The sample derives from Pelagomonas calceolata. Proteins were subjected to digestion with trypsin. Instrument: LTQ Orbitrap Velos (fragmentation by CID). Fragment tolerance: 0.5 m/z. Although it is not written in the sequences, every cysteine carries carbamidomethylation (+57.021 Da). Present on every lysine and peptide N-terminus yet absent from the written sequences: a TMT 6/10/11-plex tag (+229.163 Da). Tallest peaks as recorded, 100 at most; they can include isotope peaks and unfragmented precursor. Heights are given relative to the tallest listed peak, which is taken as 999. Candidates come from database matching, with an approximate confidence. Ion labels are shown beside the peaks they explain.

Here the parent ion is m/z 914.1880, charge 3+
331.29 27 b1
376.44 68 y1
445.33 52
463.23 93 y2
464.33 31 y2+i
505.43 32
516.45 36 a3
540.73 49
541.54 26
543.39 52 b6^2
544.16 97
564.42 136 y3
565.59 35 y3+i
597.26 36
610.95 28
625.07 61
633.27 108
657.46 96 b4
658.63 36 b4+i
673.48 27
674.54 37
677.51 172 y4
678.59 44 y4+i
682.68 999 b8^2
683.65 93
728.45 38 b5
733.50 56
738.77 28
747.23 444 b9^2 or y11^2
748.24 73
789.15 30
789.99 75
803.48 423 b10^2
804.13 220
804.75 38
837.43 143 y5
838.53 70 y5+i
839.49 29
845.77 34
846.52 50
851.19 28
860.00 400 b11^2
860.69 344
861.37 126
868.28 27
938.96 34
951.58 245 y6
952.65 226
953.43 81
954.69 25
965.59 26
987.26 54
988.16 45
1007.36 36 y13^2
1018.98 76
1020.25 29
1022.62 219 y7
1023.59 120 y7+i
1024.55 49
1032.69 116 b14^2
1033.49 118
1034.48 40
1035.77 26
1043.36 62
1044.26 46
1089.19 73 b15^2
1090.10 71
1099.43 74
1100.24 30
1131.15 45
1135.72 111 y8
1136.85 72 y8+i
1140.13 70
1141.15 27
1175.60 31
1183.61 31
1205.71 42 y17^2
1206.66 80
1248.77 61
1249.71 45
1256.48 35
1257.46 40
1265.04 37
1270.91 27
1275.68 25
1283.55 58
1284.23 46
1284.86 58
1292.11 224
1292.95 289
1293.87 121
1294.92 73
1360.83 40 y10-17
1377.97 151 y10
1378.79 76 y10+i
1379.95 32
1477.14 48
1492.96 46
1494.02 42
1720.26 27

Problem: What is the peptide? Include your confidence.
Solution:
1) TNVIAKYDELLANCLTSK - confident

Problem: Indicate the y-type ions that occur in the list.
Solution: y1, y2, y3, y4, y5, y6, y7, y8, y10, y13 and y17.

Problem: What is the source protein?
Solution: Uncharacterized protein (PECAL_6P16370, A0A8J2T3F0), residues 144 to 161.

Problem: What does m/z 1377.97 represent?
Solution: The ion observed at m/z 1377.97 is y10. It represents the last 10 residues (ELLANCLTSK), charge 1+.

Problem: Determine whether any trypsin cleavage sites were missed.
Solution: 1, on the C-terminal side of K6.